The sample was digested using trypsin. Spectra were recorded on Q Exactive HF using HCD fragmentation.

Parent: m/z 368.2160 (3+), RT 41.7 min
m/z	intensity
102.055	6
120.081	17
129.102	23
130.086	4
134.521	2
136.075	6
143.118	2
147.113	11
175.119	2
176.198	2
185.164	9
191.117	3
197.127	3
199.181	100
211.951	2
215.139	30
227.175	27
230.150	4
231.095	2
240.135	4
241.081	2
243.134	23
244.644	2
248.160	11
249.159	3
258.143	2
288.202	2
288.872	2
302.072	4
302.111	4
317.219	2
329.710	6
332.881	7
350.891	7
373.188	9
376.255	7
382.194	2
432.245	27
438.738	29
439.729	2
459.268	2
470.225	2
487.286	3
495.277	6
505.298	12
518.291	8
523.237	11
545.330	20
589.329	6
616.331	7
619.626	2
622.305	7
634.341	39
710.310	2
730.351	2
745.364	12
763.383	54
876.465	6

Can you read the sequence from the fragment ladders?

Charge 3+ and m/z 368.2160 put the neutral mass of the precursor at 1101.626 Da.

Here is the y series, read from the C-terminus and starting from water plus a proton (19.018):
y1 147.113: +128.095 = K
y2 248.160: +101.047 = T
y3 376.255: +128.095 = K
y4 505.298: +129.043 = E
y5 634.341: +129.043 = E
y6 763.383: +129.042 = E
y7 876.465: +113.082 = L/I
Final y -> MH+: 226.17 = tentatively L/I + L/I

What the steps support is [gap 226.17]LEEEKTK; they leave the rest open. Each L may be isoleucine.

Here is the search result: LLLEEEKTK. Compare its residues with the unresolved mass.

LL accounts for the 226.17 gap (calc. 226.168).
Peptide mass: 1101.628 Da (calculated).

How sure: firm
Peak annotations: [(102.055, "immonium E"), (129.102, "y1-H2O"), (130.086, "y1-NH3"), (147.113, "y1"), (199.181, "a2"), (215.139, "internal LE-CO"), (227.175, "b2"), (230.150, "y2-H2O"), (240.135, "internal EK-H2O"), (243.134, "internal LE"), (248.160, "y2"), (258.143, "internal EK"), (373.188, "y6-H2O(2+)"), (376.255, "y3"), (382.194, "y6(2+)"), (438.738, "y7(2+)"), (487.286, "y4-H2O"), (495.277, "y8(2+)"), (505.298, "y4"), (616.331, "y5-H2O"), (634.341, "y5"), (745.364, "y6-H2O"), (763.383, "y6"), (876.465, "y7")]